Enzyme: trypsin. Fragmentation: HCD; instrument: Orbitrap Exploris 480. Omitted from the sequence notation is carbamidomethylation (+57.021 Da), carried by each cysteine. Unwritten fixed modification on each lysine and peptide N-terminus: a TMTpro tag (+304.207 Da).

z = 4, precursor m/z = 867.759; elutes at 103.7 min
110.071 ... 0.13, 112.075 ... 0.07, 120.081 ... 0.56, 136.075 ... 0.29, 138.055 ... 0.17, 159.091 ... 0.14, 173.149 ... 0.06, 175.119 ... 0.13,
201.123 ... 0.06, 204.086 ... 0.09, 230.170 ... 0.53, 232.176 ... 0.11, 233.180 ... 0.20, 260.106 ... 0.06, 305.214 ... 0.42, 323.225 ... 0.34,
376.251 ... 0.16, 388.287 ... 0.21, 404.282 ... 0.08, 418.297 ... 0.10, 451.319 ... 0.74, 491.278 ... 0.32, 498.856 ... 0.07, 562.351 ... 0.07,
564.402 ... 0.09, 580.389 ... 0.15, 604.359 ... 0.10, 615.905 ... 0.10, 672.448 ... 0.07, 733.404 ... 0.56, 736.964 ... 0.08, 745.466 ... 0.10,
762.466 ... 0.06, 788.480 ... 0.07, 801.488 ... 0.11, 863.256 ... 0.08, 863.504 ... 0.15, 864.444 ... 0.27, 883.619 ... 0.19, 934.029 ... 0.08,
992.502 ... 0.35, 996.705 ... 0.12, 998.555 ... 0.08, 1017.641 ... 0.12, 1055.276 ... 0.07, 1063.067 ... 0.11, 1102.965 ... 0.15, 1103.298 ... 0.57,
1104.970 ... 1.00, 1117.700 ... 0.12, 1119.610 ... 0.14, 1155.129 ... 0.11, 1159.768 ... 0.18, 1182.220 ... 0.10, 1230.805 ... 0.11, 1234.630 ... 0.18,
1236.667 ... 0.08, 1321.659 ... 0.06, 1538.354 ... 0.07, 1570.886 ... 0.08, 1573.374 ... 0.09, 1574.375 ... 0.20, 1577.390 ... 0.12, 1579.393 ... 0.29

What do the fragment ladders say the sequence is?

The uncharged mass of the precursor at m/z 867.759 (4+) is 3467.007 Da.

y series, reading in from the C-terminus, initial value water plus a proton (19.018):
y1 451.319: +432.301 = K(+304.21)
y2 883.619: +432.300 = K(+304.21)
y3 996.705: +113.086 = L/I
y4 1159.768: +163.063 = Y
y5 1230.805: +71.037 = A
MH+ minus the last y ion: 2237.21 = a gap (residues unknown)

In the b series, reading runs from the N-terminus and begins at a proton (1.007):
b1 376.251: +375.244 = A with the terminal +304.21
b2 491.278: +115.027 = D
b3 604.359: +113.081 = L/I
b4 733.404: +129.045 = E
b5 864.444: +131.040 = M
b6 992.502: +128.058 = Q
b8 1234.630: +242.128 = maybe E + L/I; order not shown
b9 1321.659: +87.029 = S

From b 1321.659, y 1230.805 and the neutral mass: 916.56 = a gap (residues unknown)

Together the steps give ADLEMQ(242.128 Da)S(916.56 Da)AYLKK, with each open stretch written as its mass. Each L may be isoleucine.

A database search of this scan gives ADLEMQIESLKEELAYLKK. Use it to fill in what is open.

242.128 = IE (calculated 242.127)
916.56 = LK(+304.21)EEL (calculated 916.555)
Whole peptide: calculated 3467.010 Da, measured 3467.007.

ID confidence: 99%
Assigned peaks:
ion	m/z
immonium Y	136.08
internal-SL	201.12
internal-MQ	260.11
tag ion	305.21
b1	376.25
y1	451.32
b2	491.28
y3²⁺	498.86
internal-KE	562.35
y4²⁺	580.39
b3	604.36
y5²⁺	615.91
y6²⁺	672.45
b4	733.40
y7²⁺	736.96
y11³⁺	745.47
internal-ESLK	762.47
y12³⁺	788.48
y8²⁺	801.49
precursor-H2O⁴⁺	863.26
precursor-NH3⁴⁺	863.50
b5	864.44
y2	883.62
b11²⁺	934.03
b6	992.50
y3	996.71
b12²⁺	998.56
y9²⁺	1017.64
b13²⁺	1063.07
y11²⁺	1117.70
b14²⁺	1119.61
b15²⁺	1155.13
y4	1159.77
y12²⁺	1182.22
y5	1230.81
b8	1234.63
b16²⁺	1236.67
b9	1321.66